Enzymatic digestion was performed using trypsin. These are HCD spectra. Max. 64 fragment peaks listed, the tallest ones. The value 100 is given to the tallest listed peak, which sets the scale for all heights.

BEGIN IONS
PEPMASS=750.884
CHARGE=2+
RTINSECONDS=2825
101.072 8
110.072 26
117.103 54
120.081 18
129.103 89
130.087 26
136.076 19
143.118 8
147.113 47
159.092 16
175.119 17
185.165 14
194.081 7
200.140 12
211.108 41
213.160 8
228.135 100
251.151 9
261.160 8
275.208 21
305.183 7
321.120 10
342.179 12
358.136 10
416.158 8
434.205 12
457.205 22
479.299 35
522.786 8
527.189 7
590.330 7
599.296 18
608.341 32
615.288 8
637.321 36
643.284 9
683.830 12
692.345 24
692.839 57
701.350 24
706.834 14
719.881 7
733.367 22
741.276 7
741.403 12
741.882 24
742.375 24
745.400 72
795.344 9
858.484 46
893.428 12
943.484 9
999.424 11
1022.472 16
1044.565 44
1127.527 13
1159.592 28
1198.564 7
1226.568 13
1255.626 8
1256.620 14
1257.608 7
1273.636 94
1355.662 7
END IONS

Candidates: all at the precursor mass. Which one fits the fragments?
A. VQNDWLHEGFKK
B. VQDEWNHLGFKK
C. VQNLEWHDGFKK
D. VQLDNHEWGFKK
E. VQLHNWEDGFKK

A. Matching b and y ions: 19 for A, 9 for B, 11 for C, 9 for D and 9 for E.

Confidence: 99%
What each peak is:
101.072: Q immonium
110.072: H immonium
120.081: F immonium
129.103: y1-H2O+
130.087: y1-NH3+
147.113: y1+
159.092: W immonium
200.140: a2+
211.108: b2-NH3+
228.135: b2+
251.151: internal LH
275.208: y2+
342.179: b3+
358.136: internal QND
416.158: internal NDW
457.205: b4+
479.299: y4+
522.786: y8++
590.330: y5-H2O+
608.341: y5+
615.288: a5+
637.321: y10++
643.284: b5+
692.345: y11-H2O++
692.839: y11-NH3++
701.350: y11++
741.882: precursor-H2O++
742.375: precursor-NH3++
745.400: y6+
858.484: y7+
893.428: b7+
1022.472: b8+
1044.565: y8+
1159.592: y9+
1198.564: a10+
1226.568: b10+
1255.626: y10-H2O+
1273.636: y10+